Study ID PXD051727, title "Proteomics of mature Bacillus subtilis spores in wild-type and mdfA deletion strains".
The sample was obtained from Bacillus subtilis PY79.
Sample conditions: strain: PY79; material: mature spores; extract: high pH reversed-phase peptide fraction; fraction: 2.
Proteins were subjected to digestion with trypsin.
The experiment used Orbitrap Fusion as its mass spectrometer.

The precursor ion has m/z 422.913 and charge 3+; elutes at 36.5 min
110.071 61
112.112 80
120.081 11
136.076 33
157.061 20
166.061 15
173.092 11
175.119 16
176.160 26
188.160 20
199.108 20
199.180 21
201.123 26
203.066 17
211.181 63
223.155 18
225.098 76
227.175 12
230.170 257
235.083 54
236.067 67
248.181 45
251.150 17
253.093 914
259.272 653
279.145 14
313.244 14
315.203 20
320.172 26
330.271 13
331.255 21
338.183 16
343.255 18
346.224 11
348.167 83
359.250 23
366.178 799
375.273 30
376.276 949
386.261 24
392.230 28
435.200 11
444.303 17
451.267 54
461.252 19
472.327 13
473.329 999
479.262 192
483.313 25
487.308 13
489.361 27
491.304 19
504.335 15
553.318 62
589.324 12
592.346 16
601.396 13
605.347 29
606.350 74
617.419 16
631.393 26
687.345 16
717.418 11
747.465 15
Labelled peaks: 376.276 y1 +K(+229.16) | 473.329 y2 +P | 253.093 b2 +DH | 366.178 b3 +I | 479.262 b4 +I | 592.346 b5 +I | 359.250 y1-17 | 235.083 b2-18 | 348.167 b3-18 | 461.252 b4-18 | 225.098 a2 | 338.183 a3 | 451.267 a4 | 199.180 int. II-28 | 201.123 int. IS | 203.066 int. SD | 223.155 int. HI-28 | 227.175 int. II | 251.150 int. HI | 110.071 Imm-H | 230.170 whole tag
Likeliest peptide: DHIIISDPK(+229.16)
Confidence: almost certain
PTMs: a TMT 6/10/11-plex tag on K9; Backbone bonds with an ion: 6 of 8; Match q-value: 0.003; From protein: Spore coat protein GerQ (gerQ, P39620); Protein positions: 138-146; Species: Bacillus subtilis; Precursor neutral mass: 1265.717 Da; Order taken from the database: D1-H2, S6-D7